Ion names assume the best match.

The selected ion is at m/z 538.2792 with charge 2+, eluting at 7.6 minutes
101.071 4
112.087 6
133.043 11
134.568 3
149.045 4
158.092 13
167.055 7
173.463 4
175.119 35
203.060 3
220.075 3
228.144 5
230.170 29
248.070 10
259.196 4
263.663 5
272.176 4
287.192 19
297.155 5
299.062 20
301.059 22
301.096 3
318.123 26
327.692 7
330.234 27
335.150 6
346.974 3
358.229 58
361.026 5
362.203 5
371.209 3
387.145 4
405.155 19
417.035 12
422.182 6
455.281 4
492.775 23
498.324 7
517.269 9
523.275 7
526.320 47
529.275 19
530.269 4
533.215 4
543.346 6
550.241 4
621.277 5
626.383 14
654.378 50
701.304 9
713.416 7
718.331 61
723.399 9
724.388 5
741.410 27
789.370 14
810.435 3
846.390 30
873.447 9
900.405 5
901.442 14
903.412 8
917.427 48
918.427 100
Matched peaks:
y1 +R: 175.12
y2 +C[Carbamidomethyl]: 335.15
y3 +S: 422.18
y4 +Q: 550.24
y5 +A: 621.28
y6 +P: 718.33
y7 +A: 789.37
b1 +[TMT6plex]-G: 287.19
b2 +A: 358.23
b3 +P: 455.28
b4 +A: 526.32
b5 +Q: 654.38
b6 +S: 741.41
b7 +C[Carbamidomethyl]: 901.44
y1-NH3: 158.09
y2-NH3: 318.12
y3-NH3: 405.16
y4-NH3: 533.22
y6-NH3: 701.30
b6-H2O: 723.40
b6-NH3: 724.39
a1: 259.20
a2: 330.23
a4: 498.32
a5: 626.38
a6: 713.42
a7: 873.45
precursor-H2O^2+: 529.28
internal-SC[Carbamidomethyl]-CO: 220.08
internal-SC[Carbamidomethyl]: 248.07
internal-PAQ: 297.16
imm. Q: 101.07
imm. R-NH3: 112.09
imm. C(cam): 133.04
intact tag: 230.17
Interpretation: [TMT6plex]-GAPAQSC[Carbamidomethyl]R - secure
Modifications: a TMT 6/10/11-plex tag on the N-terminus and carbamidomethylation on C7; Share of listed intensity explained: 62%; Backbone bonds with an ion: 7 of 7; Protein's organism: Homo sapiens; Observed mass: 1074.544 Da; Residues whose order the peaks leave open: none

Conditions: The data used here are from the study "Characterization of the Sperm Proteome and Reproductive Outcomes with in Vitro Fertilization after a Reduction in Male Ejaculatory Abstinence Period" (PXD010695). The sample was prepared from Homo sapiens. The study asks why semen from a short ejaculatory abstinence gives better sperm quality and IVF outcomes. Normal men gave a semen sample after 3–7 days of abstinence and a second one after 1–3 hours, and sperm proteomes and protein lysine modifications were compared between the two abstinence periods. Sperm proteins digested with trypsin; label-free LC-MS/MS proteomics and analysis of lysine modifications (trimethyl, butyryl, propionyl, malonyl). Proteolysis was carried out with trypsin. Data were collected with HCD fragmentation on Orbitrap Fusion.